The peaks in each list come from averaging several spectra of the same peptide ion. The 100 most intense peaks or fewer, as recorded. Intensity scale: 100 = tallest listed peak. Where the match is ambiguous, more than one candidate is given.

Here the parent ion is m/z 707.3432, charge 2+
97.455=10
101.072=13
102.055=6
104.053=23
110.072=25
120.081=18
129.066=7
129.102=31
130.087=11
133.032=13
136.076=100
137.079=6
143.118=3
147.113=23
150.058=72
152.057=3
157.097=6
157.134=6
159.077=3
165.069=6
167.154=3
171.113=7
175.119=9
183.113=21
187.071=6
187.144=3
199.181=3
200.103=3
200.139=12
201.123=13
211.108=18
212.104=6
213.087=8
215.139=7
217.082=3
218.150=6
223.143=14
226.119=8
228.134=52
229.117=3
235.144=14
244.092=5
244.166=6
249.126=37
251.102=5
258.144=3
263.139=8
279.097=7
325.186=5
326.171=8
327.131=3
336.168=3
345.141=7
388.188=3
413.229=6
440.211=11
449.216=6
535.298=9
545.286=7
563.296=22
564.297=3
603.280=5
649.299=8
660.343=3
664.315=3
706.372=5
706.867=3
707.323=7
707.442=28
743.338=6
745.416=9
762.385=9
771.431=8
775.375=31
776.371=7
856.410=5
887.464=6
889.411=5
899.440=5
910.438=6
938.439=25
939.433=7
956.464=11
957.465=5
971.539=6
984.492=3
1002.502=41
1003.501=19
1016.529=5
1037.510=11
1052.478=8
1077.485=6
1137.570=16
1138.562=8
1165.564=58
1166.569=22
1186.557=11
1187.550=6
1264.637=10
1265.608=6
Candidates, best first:
#1 GADTLGHIAEAC[Carbamidomethyl]AK: 99%
Molecular formula: C58H96N18O21S | Organism: Escherichia coli | Order taken from the database: G1-A2, A9-E10, A11-C12
Fragment annotation: a(2) 101.072, Imm-E 102.055, Imm-H 110.072, b(2) 129.066, y(1)-H2O 129.102, y(1)-NH3 130.087, y(1) 147.113, y(2)-H2O 200.139, y(2)-NH3 201.123, y(2) 218.150, b(3) 244.092, b(4)-H2O 327.131, b(4) 345.141, b(5)-H2O 440.211, y(4) 449.216, y(6) 649.299, y(7) 762.385, y(8) 899.440, y(9) 956.464, y(9) isotope 957.465

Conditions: Organism(s): Escherichia coli. Fragmentation type: HCD.